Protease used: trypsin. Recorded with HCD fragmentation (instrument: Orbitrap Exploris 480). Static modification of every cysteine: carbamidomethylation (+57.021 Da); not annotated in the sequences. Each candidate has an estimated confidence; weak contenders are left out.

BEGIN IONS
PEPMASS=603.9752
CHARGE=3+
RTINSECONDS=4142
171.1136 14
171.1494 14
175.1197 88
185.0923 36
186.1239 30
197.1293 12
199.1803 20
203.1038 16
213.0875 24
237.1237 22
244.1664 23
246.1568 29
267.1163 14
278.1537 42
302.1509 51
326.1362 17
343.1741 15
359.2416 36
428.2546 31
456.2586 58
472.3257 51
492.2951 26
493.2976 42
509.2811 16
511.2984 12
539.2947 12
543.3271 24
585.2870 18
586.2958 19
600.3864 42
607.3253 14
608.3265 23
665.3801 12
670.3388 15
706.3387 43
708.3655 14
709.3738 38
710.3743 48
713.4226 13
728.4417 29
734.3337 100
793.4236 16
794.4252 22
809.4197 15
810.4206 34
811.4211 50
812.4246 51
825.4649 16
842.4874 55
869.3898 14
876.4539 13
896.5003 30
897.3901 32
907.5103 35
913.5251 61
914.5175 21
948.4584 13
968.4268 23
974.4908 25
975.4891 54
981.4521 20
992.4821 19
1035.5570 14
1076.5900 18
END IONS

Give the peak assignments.
mz,ion
734.33,b6+
175.12,y1+
913.53,y8+
456.26,b4+
842.49,y7+
302.15,b5++
472.33,y4+
706.34,a6+
600.39,y5+
359.24,y3+
896.50,y8-NH3+
728.44,y6+
246.16,y2+
585.29,b5-H2O+
1076.59,y9+
825.46,y7-NH3+
670.34,b6-CH4SO+
343.17,b3+
539.29,b5-CH4SO+

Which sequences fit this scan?
RGEIM[Oxidation]MYANQQLLAR
ID confidence: highly likely
Other candidates: RGEIMM[Oxidation]YANQQLLAR (less likely)

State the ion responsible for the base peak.
For m/z 734.3337, the assignment is b6+: the first 6 residues (RGEIMM), charge 1+.

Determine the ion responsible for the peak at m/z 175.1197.
m/z 175.1197 is y1+: the last residue (R), charge 1+.